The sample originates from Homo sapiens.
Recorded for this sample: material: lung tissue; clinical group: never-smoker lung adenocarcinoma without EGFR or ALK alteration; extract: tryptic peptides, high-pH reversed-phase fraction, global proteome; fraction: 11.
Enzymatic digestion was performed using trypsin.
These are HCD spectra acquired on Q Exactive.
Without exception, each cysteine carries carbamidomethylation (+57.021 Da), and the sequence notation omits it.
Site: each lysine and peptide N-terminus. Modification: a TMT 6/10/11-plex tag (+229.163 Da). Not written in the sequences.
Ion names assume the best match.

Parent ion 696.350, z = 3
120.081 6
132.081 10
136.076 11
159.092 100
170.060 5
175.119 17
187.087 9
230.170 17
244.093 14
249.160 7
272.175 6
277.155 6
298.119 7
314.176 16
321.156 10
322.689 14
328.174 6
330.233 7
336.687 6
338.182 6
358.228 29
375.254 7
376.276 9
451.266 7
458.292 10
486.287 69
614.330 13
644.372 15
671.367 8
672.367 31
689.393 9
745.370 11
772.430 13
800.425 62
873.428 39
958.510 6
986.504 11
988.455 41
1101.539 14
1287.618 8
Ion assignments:
- y1, 175.119
- y2, 338.182
- y3, 451.266
- y4, 614.330
- y5, 745.370
- y7, 873.428
- y8, 988.455
- y9, 1101.539
- y10, 1287.618
- b1, 358.228
- b2, 486.287
- b3, 672.367
- b4, 800.425
- b5, 986.504
- y2-NH3, 321.156
- a1, 330.233
- a2, 458.292
- a3, 644.372
- a4, 772.430
- a5, 958.510
- internal-DGA, 244.093
- internal-YL-CO, 249.160
- internal-YL, 277.155
- Imm-Y, 136.076
- Imm-W, 159.092
- tag ion, 230.170
Possible identities:
#1 QQWQWIDGAMYLYR	99%
Modifications: only the fixed ones | Measured neutral mass: 2086.028 Da | Residues whose order the peaks leave open: G8-A9